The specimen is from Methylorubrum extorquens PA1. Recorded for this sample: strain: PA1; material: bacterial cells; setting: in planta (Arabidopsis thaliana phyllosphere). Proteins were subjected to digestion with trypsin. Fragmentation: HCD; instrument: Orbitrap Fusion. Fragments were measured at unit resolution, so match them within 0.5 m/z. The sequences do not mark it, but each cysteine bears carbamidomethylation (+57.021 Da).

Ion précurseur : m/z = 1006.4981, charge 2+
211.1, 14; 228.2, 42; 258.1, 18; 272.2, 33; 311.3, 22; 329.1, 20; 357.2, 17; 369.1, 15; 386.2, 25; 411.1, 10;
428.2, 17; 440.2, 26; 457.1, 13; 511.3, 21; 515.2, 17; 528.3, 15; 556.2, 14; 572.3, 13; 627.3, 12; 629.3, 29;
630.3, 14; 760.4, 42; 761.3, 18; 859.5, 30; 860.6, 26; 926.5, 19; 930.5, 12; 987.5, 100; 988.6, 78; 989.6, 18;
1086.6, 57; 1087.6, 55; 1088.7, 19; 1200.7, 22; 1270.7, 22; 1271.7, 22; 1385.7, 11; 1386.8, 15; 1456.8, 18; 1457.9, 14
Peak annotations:
272.2	y2+
386.2	y3+
515.2	y4+
572.3	y5+
629.3	y6+
760.4	y7+
859.5	y8+
930.5	y9+
987.5	y10+
1086.6	y11+
1270.7	y13+
1385.7	y14+
1456.8	y15+
228.2	b2+
357.2	b3+
428.2	b4+
556.2	b6+
627.3	b7+
926.5	b10+
211.1	b2-NH3+
411.1	b4-NH3+
528.3	a6+
630.3	y6+ iso1
761.3	y7+ iso1
988.6	y10+ iso1
1457.9	y15+ iso1
Best match: VQEAGAADAIVGAVMGGENPR
Confidence: almost certain
Elemental formula: C83H138N26O30S
Theoretical neutral mass: 2010.9793 Da
Precursor mass error: +1.2 ppm
Cleavages seen: 16 of 20